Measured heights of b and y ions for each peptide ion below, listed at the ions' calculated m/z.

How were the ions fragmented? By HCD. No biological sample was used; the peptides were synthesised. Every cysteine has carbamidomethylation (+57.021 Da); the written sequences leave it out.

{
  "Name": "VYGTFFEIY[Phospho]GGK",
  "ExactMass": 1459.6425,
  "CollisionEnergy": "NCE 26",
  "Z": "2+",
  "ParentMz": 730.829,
  "mzs": [147.113, 261.156, 263.139, 320.160, 421.208, 504.185, 568.277, 599.763, 617.269, 681.294, 746.312, 893.380, 1040.449, 1141.497, 1198.518, 1361.581],
  "intensities": [13, 8, 41, 9, 9, 22, 5, 4, 13, 26, 17, 50, 44, 15, 100, 11],
  "annotation": ["y1", "y3", "b2", "b3", "b4", "y4", "b5", "y10++", "y5", "y11++", "y6", "y7", "y8", "y9", "y10", "y11"]
}

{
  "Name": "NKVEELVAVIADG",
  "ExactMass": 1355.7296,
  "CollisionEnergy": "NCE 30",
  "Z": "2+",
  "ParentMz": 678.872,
  "mzs": [191.066, 243.145, 262.103, 342.214, 375.187, 406.729, 442.248, 471.256, 474.256, 491.782, 545.293, 548.324, 600.299, 641.356, 713.383, 812.451, 883.488, 982.557, 1095.641, 1166.678],
  "intensities": [27, 5, 25, 6, 19, 26, 55, 7, 5, 29, 4, 4, 7, 5, 20, 32, 87, 100, 14, 3],
  "annotation": ["y2", "b2", "y3", "b3", "y4", "b7++", "b8++", "b4", "y5", "b9++", "y6", "b10++", "b5", "b12++", "b6", "b7", "b8", "b9", "b10", "b11"]
}

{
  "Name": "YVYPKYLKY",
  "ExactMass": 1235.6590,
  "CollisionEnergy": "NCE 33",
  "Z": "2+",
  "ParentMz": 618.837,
  "mzs": [182.081, 263.139, 310.176, 357.713, 406.239, 423.260, 426.202, 487.771, 537.305, 586.324, 651.350, 714.419, 811.471, 814.413, 927.497, 974.535, 1055.592, 1073.603],
  "intensities": [23, 100, 31, 3, 28, 10, 6, 29, 7, 18, 5, 17, 92, 6, 9, 65, 1, 9],
  "annotation": ["y1", "b2", "y2", "y5++", "y6++", "y3", "b3", "y7++", "y8++", "y4", "b5", "y5", "y6", "b6", "b7", "y7", "b8", "y8"]
}

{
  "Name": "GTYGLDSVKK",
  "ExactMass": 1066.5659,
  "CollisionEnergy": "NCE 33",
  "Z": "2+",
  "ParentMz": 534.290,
  "mzs": [147.113, 159.076, 275.208, 322.140, 345.213, 373.724, 374.276, 379.161, 455.256, 461.308, 505.779, 576.335, 689.419, 746.441, 909.504],
  "intensities": [18, 14, 19, 2, 3, 5, 3, 5, 35, 14, 3, 21, 21, 100, 46],
  "annotation": ["y1", "b2", "y2", "b3", "y6++", "y7++", "y3", "b4", "y8++", "y4", "y9++", "y5", "y6", "y7", "y8"]
}

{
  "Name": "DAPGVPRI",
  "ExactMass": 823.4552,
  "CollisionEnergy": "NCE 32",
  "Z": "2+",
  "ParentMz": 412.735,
  "mzs": [132.102, 187.071, 271.176, 319.703, 385.256, 484.324, 541.346, 638.398],
  "intensities": [1, 7, 1, 73, 44, 14, 100, 45],
  "annotation": ["y1", "b2", "y5++", "y6++", "y3", "y4", "y5", "y6"]
}

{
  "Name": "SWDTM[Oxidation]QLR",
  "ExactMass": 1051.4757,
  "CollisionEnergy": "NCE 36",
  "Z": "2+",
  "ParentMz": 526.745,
  "mzs": [175.119, 274.119, 288.203, 389.146, 416.262, 563.297, 664.345, 779.372],
  "intensities": [33, 64, 11, 6, 22, 14, 42, 100],
  "annotation": ["y1", "b2", "y2", "b3", "y3", "y4", "y5", "y6"]
}

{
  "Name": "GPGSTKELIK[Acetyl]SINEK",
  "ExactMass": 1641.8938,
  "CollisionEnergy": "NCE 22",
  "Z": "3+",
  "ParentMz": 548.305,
  "mzs": [147.113, 155.081, 212.103, 276.155, 295.661, 299.135, 380.714, 385.706, 390.198, 400.183, 437.256, 442.248, 493.798, 503.282, 527.301, 570.817, 590.314, 622.366, 627.359, 657.320, 672.890, 684.380, 716.406, 744.917, 748.901, 760.420, 770.404, 873.504, 883.488],
  "intensities": [1, 12, 4, 1, 2, 4, 21, 9, 6, 1, 16, 16, 3, 7, 37, 6, 49, 6, 2, 4, 17, 1, 13, 100, 3, 46, 26, 7, 12],
  "annotation": ["y1", "b2", "b3", "y2", "y5++", "b4", "y6++", "b8++", "y3", "b5", "y7++", "b9++", "y8++", "y4", "b10++", "b11++", "y5", "y10++", "b12++", "b7", "y11++", "b13++", "y12++", "y13++", "b14++", "y6", "b8", "y7", "b9"]
}

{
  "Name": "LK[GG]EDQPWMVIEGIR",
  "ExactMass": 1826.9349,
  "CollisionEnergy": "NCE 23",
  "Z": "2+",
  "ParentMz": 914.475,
  "mzs": [175.119, 345.224, 356.229, 474.267, 485.272, 587.351, 600.299, 686.420, 728.357, 817.460, 825.410, 857.933, 1003.539, 1011.489, 1100.592, 1142.530, 1228.651, 1241.598, 1343.678, 1354.682, 1472.720, 1653.830],
  "intensities": [11, 16, 24, 19, 19, 29, 26, 21, 53, 12, 4, 25, 4, 9, 100, 13, 30, 25, 25, 10, 43, 6],
  "annotation": ["y1", "y3", "b2", "y4", "b3", "y5", "b4", "y6", "b5", "y7", "b6", "y13++", "y8", "b7", "y9", "b8", "y10", "b9", "y11", "b10", "y12", "b13"]
}

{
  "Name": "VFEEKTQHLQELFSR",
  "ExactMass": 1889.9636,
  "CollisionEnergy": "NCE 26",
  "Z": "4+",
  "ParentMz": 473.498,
  "mzs": [175.119, 205.113, 247.144, 262.151, 409.219, 446.748, 457.230, 505.935, 515.277, 522.303, 543.947, 548.950, 597.972, 620.820, 629.831, 651.346, 685.341, 693.878, 758.399, 779.405, 822.921, 892.489],
  "intensities": [2, 2, 7, 8, 29, 3, 2, 3, 4, 8, 2, 14, 100, 3, 8, 14, 15, 6, 14, 14, 3, 4],
  "annotation": ["y1", "y3++", "b2", "y2", "y3", "y7++", "b11+++", "y12+++", "y8++", "y4", "b13+++", "y13+++", "y14+++", "b10++", "y10++", "y5", "b11++", "y11++", "y12++", "y6", "y13++", "y7"]
}